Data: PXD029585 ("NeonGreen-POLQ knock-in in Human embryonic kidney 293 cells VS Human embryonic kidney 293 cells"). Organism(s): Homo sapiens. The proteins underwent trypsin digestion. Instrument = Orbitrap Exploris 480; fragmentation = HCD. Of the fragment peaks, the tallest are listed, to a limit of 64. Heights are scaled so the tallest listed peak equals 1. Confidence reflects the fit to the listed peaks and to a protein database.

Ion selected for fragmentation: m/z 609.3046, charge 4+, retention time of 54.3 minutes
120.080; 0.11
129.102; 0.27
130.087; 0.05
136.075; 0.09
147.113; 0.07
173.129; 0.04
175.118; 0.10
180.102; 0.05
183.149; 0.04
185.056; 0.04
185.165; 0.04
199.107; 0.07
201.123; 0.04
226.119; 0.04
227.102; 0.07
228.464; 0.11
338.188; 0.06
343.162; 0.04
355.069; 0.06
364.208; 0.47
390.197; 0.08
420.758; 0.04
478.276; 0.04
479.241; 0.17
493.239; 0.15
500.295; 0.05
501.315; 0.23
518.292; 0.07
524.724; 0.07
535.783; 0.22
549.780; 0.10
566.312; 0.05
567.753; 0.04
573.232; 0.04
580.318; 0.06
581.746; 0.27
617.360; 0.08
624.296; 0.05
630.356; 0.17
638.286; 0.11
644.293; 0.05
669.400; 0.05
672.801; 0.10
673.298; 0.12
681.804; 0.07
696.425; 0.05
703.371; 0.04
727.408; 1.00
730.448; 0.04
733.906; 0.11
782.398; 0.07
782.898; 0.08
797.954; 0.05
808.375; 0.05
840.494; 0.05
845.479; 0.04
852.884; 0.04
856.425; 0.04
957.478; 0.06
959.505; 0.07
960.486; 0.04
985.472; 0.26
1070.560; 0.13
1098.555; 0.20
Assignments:
147.113 y1
390.197 y3
518.292 y4
617.360 y5
730.448 y6
845.479 y7
959.505 y8
580.318 y10++
566.312 b4
703.371 b5
524.724 b8++
581.746 b9++
638.286 b10++
681.804 b11++
852.884 b14++
129.102 y1-H2O
130.087 y1-NH3
120.080 b2-NH3++
573.232 b9-NH3++
672.801 b11-H2O++
673.298 b11-NH3++
343.162 int DNL
136.075 imm(Y)
Proposed peptide: VRYFHDDDNLSLNDLVKNEK - very high
Molecular formula: C106H164N30O36 | Precursor error: -1.3 ppm | Matched intensity: 29% | Source protein: CWF19-like protein 2 (CWF19L2, Q2TBE0) | Neutral mass: 2433.189 Da | Order taken from the database: V1-F4, N18-E19
Probable second peptide in the scan: DDKERPPFIPEGVVAR (3+, m/z 608.99): y1 175.118, y5 501.315, y6 630.356, y7 727.408, y8 840.494, b8 985.472, b9 1098.555